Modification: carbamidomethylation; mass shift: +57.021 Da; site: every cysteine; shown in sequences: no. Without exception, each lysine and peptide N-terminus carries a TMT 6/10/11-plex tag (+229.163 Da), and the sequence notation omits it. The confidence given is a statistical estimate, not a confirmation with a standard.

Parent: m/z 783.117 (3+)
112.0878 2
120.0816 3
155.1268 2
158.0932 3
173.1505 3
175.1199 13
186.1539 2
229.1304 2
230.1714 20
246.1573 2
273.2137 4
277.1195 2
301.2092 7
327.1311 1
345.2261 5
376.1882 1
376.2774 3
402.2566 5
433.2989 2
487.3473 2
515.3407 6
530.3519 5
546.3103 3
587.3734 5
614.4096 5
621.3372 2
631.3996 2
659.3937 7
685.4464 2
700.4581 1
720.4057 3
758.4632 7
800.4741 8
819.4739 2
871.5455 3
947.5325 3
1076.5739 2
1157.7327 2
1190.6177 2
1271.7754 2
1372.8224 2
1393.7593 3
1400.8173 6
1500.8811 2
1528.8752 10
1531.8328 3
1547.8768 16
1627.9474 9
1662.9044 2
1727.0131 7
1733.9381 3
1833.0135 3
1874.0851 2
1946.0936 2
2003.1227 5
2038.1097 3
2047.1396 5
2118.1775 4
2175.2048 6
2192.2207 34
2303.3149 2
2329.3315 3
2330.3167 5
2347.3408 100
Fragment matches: 175.12 y1+ +R, 246.16 y2+ +A, 345.23 y3+ +V, 621.34 y5+ +FE, 720.41 y6+ +V, 819.47 y7+ +V, 947.53 y8+ +Q, 1076.57 y9+ +E, 1190.62 y10+ +N, 1547.88 y11+ +K, 1662.90 y12+ +D, 1733.94 y13+ +A, 1833.01 y14+ +V, 1946.09 y15+ +L, 2047.14 y16+ +T, 301.21 b1+ +A, 402.26 b2+ +T, 515.34 b3+ +L, 614.41 b4+ +V, 685.45 b5+ +A, 800.47 b6+ +D, 1157.73 b7+ +K, 1271.78 b8+ +N, 1400.82 b9+ +E, 1528.88 b10+ +Q, 1627.95 b11+ +V, 1727.01 b12+ +V, 1874.09 b13+ +F, 2003.12 b14+ +E, 158.09 y1-NH3+, 229.13 y2-NH3+, 273.21 a1+, 487.35 a3+, 1372.82 a9+, 1500.88 a10+, 2347.34 prec+, 376.19 internal VFE, 112.09 imm. R-NH3, 120.08 imm. F, 230.17 whole tag
Plausible peptides:
- ATLVADKNEQVVFEVAR (0.99)
Formula: C99[13C]8H177N25[15N]2O31; Theoretical neutral mass: 2346.3313 Da; Bonds covered: 16 of 16; Organism: Cupriavidus necator; Order not shown by the fragments: none

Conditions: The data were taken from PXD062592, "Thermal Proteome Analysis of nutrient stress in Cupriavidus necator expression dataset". Taxon: Cupriavidus necator H16. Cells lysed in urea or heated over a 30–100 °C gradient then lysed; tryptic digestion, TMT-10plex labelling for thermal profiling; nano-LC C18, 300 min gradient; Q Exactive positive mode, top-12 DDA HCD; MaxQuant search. The sample: strain: H16; material: cells. Proteins were cut into peptides with trypsin. Mass spectrometer: Q Exactive. Peaks come from MaxQuant's processed lists, in which most multiply charged fragments are given as 1+.